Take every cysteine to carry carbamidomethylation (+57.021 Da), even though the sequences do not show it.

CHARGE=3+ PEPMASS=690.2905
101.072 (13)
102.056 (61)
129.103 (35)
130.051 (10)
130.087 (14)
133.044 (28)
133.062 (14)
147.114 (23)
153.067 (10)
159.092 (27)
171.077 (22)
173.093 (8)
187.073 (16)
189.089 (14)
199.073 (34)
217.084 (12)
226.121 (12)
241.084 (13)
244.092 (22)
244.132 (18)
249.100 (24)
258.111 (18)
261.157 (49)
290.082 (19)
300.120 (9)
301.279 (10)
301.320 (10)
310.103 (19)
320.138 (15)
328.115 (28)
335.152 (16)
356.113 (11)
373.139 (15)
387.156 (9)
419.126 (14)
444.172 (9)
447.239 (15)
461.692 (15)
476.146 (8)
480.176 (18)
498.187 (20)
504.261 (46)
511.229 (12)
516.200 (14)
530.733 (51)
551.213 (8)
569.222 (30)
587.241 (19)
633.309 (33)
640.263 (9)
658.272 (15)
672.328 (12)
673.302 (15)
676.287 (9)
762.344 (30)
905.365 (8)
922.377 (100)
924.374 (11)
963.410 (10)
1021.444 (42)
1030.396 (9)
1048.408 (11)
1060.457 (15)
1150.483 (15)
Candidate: ESESTAADQEVCEEGWNK, 0.99
Modifications: only the fixed ones; Error: +8.2 ppm; Cleavages seen: 11 of 17
What each peak is:
immonium Q	101.072
a1	102.056
y1-H2O	129.103
y1-NH3	130.087
immonium C(cam)	133.044
y1	147.114
immonium W	159.092
int. TA	173.093
int. AD	187.073
a2	189.089
b2-H2O	199.073
b2	217.084
int. DQ	244.092
y2-NH3	244.132
int. QE	258.111
y2	261.157
int. CE	290.082
b3-H2O	328.115
int. DQE	373.139
int. CEE	419.126
y3	447.239
y7++	461.692
int. CEEG	476.146
y4	504.261
y8++	511.229
b5-H2O	516.200
b6-H2O	587.241
y5	633.309
b7-H2O	658.272
b7	676.287
y6	762.344
y7	922.377
y8	1021.444
b10-H2O	1030.396
b10	1048.408
y9	1150.483

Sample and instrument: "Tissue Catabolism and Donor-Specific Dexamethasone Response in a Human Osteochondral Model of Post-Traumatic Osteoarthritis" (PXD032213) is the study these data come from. Species sampled: Homo sapiens. An ex vivo human osteochondral explant model of post-traumatic osteoarthritis was used to study how injury plus inflammatory cytokines, with or without dexamethasone, affect cartilage and bone catabolism, and to find biomarkers of disease and drug response. Explants from several donors were left untreated, given dexamethasone, injured and exposed to TNF-alpha/IL-6/sIL-6R, or injured plus cytokines plus dexamethasone for 21 days. Pooled culture medium and cartilage tissue were analysed by label-free proteomics. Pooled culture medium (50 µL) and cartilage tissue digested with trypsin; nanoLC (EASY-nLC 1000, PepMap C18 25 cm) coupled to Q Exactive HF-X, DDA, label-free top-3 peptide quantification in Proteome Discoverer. Experimental condition: material: explant culture medium; clinical group: normal (Collins grade 0-1); treatment: mechanical injury + TNF-alpha/IL-6/sIL-6R; dose: 60% strain impact; 25 ng/mL TNF-alpha + 50 ng/mL IL-6 + 250 ng/mL sIL-6R; time: pooled medium days 3-21; medium: low-glucose phenol red-free DMEM. enzyme=trypsin. Recorded with HCD fragmentation (instrument: Q Exactive HF-X).